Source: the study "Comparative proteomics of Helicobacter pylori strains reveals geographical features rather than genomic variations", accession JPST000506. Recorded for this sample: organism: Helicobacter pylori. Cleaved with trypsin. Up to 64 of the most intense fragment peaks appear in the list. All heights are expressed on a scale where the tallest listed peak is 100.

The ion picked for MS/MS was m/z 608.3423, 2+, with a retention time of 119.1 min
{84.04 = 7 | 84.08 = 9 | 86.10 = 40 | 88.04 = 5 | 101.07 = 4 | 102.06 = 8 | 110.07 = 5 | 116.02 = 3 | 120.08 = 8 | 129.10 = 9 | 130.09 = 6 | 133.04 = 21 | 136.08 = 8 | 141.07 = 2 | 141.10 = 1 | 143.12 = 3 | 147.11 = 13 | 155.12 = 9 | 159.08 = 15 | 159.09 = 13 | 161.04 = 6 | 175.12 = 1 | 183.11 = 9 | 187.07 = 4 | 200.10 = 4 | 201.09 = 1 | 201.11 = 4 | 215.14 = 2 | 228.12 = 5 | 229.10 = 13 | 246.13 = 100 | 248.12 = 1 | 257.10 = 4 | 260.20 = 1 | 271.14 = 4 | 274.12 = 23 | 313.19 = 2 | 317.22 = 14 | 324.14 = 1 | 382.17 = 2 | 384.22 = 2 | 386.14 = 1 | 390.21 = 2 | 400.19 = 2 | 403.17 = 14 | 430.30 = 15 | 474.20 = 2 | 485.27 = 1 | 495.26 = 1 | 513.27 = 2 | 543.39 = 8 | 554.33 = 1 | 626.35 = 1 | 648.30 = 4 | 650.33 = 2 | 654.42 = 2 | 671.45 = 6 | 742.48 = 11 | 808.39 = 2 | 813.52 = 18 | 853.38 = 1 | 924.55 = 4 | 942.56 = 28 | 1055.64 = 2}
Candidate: C[Carbamidomethyl]LEAAQILGLK (0.99)
Modifications: carbamidomethylation on C1; Precursor error: +0.6 ppm; Intensity explained: 73%; Bonds covered: 10 of 10; Protein: 3-deoxy-manno-octulosonate cytidylyltransferase (kdsB, Q9ZMK4); Observed mass: 1214.670 Da
Peaks accounted for:
{84.04 = 7 Imm-E-18 | 84.08 = 9 Imm-K-17 | 86.10 = 40 Imm-L/I | 88.04 = 5 ? | 101.07 = 4 Imm-Q | 102.06 = 8 Imm-E | 110.07 = 5 ? | 116.02 = 3 ? | 120.08 = 8 ? | 129.10 = 9 y1-18 | 130.09 = 6 y1-17 | 133.04 = 21 a1 | 136.08 = 8 ? | 141.07 = 2 ? | 141.10 = 1 ? | 143.12 = 3 ? | 147.11 = 13 y1 | 155.12 = 9 ? | 159.08 = 15 ? | 159.09 = 13 ? | 161.04 = 6 ? | 175.12 = 1 ? | 183.11 = 9 ? | 187.07 = 4 ? | 200.10 = 4 int(AQ) | 201.09 = 1 int(EA) | 201.11 = 4 ? | 215.14 = 2 ? | 228.12 = 5 ? | 229.10 = 13 ? | 246.13 = 100 a2 | 248.12 = 1 ? | 257.10 = 4 ? | 260.20 = 1 y2 | 271.14 = 4 int(AAQ) | 274.12 = 23 b2 | 313.19 = 2 int(AQI) | 317.22 = 14 y3 | 324.14 = 1 ? | 382.17 = 2 ? | 384.22 = 2 int(AAQI) | 386.14 = 1 ? | 390.21 = 2 ? | 400.19 = 2 int(EAAQ) | 403.17 = 14 b3 | 430.30 = 15 y4 | 474.20 = 2 b4 | 485.27 = 1 ? | 495.26 = 1 ? | 513.27 = 2 ? | 543.39 = 8 y5 | 554.33 = 1 ? | 626.35 = 1 ? | 648.30 = 4 ? | 650.33 = 2 ? | 654.42 = 2 y6-17 | 671.45 = 6 y6 | 742.48 = 11 y7 | 808.39 = 2 ? | 813.52 = 18 y8 | 853.38 = 1 ? | 924.55 = 4 y9-18 | 942.56 = 28 y9 | 1055.64 = 2 y10}